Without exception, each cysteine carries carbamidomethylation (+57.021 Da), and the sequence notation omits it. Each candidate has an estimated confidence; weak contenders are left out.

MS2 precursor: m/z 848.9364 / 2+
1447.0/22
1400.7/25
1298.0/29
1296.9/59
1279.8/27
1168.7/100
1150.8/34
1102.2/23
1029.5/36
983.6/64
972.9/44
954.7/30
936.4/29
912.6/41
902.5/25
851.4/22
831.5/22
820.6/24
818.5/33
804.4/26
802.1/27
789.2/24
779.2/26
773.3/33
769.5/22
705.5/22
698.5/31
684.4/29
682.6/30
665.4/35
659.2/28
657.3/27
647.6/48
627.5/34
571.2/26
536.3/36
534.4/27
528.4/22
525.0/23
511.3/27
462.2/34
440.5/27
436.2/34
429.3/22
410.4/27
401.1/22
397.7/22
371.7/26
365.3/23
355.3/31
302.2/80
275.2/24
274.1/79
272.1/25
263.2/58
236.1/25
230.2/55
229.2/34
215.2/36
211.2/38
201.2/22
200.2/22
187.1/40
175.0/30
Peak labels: 274.1 = a2+, 302.2 = b2+, 511.3 = b4-H2O+, 627.5 = y5+, 698.5 = y6+, 769.5 = y7+, 983.6 = y9+, 1168.7 = y11+, 1279.8 = y12-NH3+, 1296.9 = y12+, 1298.0 = y12+ 13C
Candidates, best first:
#1 DWVQNADVAALEPLR - 0.99
Mass error: +0.1 ppm
Explained intensity: 26%
Bond coverage: 7 of 14
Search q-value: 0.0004
From protein: DUF4259 domain-containing protein (DR_0384, Q9RXD1)
Protein's organism: Deinococcus radiodurans

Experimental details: Protease: trypsin. Method used for fragmentation: HCD. Expect fragment mass errors of up to 0.5 m/z.